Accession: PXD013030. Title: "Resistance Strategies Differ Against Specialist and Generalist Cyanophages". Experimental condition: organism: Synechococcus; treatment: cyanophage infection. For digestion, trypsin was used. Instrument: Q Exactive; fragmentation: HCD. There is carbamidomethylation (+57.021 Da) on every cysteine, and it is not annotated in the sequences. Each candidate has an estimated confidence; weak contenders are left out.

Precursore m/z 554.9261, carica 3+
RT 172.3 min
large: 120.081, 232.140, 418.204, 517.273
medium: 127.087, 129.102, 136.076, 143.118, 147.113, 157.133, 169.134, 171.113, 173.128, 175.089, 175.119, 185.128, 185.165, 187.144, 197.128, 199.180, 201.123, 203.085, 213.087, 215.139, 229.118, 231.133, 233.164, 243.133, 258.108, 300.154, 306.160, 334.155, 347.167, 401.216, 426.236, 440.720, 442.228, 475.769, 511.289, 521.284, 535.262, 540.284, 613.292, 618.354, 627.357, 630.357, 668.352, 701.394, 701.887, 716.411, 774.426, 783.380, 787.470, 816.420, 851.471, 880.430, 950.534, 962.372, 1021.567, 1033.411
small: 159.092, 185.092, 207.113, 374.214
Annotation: 175.119 -> y1, 232.140 -> y2, 347.167 -> y3, 418.204 -> y4, 517.273 -> y5, 630.357 -> y6, 701.394 -> y7, 816.420 -> y8, 203.085 -> b2, 962.372 -> b9, 1033.411 -> b10, 175.089 -> a2, 300.154 -> internal-ALD
Possible peptides: {"AMTDDEALDALVADGR": "99%"}
Modifications: none; Precursor mass error: -0.1 ppm; Matched intensity: 32%; Backbone bonds with an ion: 9 of 15; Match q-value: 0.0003; Precursor neutral mass: 1661.756 Da; Order not fixed by the main ion series: A1-M2, T3-L8